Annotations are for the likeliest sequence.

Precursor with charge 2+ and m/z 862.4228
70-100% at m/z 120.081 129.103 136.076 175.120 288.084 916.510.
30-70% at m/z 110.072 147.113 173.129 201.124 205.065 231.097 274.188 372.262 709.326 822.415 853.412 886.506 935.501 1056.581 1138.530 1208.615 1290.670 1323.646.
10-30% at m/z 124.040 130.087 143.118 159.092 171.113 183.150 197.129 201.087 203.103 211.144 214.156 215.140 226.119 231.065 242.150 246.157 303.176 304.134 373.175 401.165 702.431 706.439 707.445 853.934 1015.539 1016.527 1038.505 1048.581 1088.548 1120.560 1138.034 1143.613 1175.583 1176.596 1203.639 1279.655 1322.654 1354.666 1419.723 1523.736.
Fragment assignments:
175.120 y1 +R
709.326 y6
822.415 y7 +L
935.501 y8 +L
1048.581 y9 +L
1208.615 y10 +C[Carbamidomethyl]
1279.655 y11 +A
1523.736 y13 +DE
201.124 b2 +TV
173.129 a2
853.412 precursor-H2O++
136.076 immonium Y
Best hit: TVDEAC[Carbamidomethyl]LLLAEYNGR
Estimated confidence: firm, 99%
Modified residues: carbamidomethylation on C6 | Elemental formula: C73H118N20O26S | Calculated mass: 1722.8247 Da | Intensity explained: 25% | Backbone bonds with an ion: 8 of 14 | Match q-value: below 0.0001 | Organism: Homo sapiens | Precursor neutral mass: 1722.831 Da

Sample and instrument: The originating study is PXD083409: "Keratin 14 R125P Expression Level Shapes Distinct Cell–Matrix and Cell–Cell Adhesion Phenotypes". The sample was sourced from Homo sapiens. The protease used was trypsin. Spectrometer: Q Exactive HF.